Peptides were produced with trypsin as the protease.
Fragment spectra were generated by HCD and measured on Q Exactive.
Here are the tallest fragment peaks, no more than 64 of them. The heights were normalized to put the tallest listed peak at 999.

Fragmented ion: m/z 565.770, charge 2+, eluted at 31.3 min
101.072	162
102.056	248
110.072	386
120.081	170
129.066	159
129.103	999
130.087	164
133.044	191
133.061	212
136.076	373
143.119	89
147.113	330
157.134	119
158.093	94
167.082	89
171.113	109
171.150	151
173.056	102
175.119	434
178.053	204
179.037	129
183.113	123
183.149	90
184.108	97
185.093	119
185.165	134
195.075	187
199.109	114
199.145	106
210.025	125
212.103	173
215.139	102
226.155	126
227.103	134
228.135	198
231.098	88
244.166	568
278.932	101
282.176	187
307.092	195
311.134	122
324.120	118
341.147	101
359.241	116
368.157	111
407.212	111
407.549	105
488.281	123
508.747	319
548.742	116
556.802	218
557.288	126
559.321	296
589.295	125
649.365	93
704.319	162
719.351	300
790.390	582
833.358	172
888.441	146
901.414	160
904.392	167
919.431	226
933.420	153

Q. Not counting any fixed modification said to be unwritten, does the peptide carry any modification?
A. Reportable modification: yes; carbamidomethylation on C5.

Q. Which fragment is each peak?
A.
| m/z | ion |
|---|---|
| 175.119 | y1 |
| 359.241 | y3 |
| 488.281 | y4 |
| 559.321 | y5 |
| 719.351 | y6 |
| 790.390 | y7 |
| 919.431 | y8 |
| 508.747 | y9++ |
| 212.103 | b2 |
| 341.147 | b3 |
| 158.093 | y1-NH3 |
| 901.414 | y8-H2O |
| 195.075 | b2-NH3 |
| 324.120 | b3-NH3 |
| 184.108 | a2 |
| 102.056 | E immonium |
| 133.044 | C(cam) immonium |

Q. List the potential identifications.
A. NPEAC[Carbamidomethyl]AELAR, confident

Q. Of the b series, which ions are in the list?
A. b2 and b3.

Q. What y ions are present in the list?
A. y1, y3, y4, y5, y6, y7, y8 and y9.